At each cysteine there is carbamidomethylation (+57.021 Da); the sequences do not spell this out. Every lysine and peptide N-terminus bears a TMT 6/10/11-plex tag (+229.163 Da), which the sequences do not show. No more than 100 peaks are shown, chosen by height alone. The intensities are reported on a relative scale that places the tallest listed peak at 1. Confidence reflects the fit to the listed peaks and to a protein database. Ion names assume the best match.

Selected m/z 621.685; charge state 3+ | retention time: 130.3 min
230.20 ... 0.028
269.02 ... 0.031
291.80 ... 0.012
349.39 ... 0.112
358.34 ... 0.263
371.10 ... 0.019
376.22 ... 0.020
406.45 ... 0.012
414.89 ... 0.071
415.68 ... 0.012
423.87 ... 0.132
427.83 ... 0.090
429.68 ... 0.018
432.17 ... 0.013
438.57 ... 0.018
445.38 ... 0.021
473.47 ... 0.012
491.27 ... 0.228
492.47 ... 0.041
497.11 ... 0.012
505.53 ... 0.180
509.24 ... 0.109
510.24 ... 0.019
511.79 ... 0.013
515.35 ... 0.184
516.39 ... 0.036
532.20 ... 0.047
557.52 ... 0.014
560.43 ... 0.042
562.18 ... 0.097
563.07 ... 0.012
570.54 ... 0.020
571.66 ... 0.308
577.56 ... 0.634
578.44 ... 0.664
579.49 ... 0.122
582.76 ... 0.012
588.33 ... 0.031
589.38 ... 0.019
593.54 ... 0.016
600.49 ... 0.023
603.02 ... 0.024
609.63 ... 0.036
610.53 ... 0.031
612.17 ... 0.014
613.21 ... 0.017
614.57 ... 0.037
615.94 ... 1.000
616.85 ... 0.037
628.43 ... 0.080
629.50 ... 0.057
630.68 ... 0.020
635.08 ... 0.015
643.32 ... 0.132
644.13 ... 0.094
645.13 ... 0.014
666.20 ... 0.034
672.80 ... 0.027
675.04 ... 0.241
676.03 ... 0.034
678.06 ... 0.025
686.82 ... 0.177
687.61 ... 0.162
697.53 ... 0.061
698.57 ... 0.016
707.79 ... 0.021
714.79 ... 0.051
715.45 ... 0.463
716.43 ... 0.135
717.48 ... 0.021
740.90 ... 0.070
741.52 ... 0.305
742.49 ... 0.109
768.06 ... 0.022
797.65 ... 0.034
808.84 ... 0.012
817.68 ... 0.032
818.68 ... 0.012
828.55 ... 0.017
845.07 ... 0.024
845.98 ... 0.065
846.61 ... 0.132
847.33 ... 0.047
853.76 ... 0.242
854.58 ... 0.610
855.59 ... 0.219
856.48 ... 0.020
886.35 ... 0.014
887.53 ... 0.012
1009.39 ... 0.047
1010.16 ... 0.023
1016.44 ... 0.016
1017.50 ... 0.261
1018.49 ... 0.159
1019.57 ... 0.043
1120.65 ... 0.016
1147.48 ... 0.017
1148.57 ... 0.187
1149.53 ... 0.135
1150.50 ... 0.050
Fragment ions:
y4 2+	358.34
y5 2+	423.87
b6 2+	427.83
y2	491.27
y6 2+	505.53
b7 2+	509.24
b3	515.35
b3 iso1	516.39
y3-H2O	560.43
y7 2+	562.18
b11 3+	577.56
y3	578.44
y3 iso1	579.49
precursor-H2O 3+	615.94
b4	628.43
b9 2+	643.32
y9 2+	675.04
b10 2+	686.82
y4	715.45
y4 iso1	716.43
b5	741.52
b5 iso1	742.49
y11 2+	768.06
y5	846.61
b6	854.58
b6 iso1	855.59
y6	1009.39
b7	1017.50
b7 iso1	1018.49
b8	1148.57
b8 iso1	1149.53
Putative peptide: VADLLLYMHSKD
How sure: very strong, 99%
PTMs: only the fixed ones
Formula: C79[13C]8H141N17[15N]2O23S
Theoretical neutral mass: 1862.0378 Da
Matched intensity: 73%
Protein match: Glyceraldehyde-3-phosphate dehydrogenase (GAPDHS, A0A671WFH9)
Organism: Sparus aurata
Order taken from the database: A2-D3

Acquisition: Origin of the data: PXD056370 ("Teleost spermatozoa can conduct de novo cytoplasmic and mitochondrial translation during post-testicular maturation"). The sample was obtained from Sparus aurata. FACS-isolated cells or sperm lysed in SDS; FASP tryptic digestion; TMT 6-plex (whole cell) or 10-plex (nuclear) labelling; SCX or high-pH RP fractionation; nanoLC-MS/MS on LTQ-Orbitrap XL (CID/HCD) or Orbitrap Fusion Lumos (SPS-MS3). The peptides come from proteins digested with trypsin. Dissociation method: CID. MS2 resolution: low (0.5 m/z tolerance).